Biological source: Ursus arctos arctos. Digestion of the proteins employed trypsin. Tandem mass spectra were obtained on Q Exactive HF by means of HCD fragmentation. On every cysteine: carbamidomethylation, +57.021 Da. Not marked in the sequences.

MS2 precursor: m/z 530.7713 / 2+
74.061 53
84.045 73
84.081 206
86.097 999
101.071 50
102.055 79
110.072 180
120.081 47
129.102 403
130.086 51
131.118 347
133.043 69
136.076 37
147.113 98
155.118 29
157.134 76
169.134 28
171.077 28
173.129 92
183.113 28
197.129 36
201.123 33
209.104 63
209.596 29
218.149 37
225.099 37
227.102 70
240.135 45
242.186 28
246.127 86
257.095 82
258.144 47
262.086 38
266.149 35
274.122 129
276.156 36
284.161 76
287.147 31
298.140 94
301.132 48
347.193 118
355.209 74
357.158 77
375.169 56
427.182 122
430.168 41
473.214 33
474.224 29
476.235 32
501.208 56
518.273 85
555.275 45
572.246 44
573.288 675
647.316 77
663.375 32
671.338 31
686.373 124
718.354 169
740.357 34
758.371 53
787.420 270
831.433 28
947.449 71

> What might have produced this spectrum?
1. LCTLPEAEK (0.99)

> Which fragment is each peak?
{"y1": 147.11, "y2": 276.16, "y3": 347.19, "y4": 476.24, "y5": 573.29, "y5++": 287.15, "y6": 686.37, "y7": 787.42, "y8": 947.45, "y8++": 474.22, "b2": 274.12, "b3": 375.17, "y1-H2O": 129.10, "y1-NH3": 130.09, "y2-H2O": 258.14, "y5-H2O": 555.28, "b3-H2O": 357.16, "a2": 246.13, "int(PE)": 227.10, "int(CT)": 262.09, "int(PEA)": 298.14, "int(PEAE)": 427.18, "T immonium": 74.06, "E-H2O immonium": 84.05, "K-NH3 immonium": 84.08, "L/I immonium": 86.10, "E immonium": 102.06, "C(cam) immonium": 133.04}

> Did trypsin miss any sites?
Missed cleavages: none.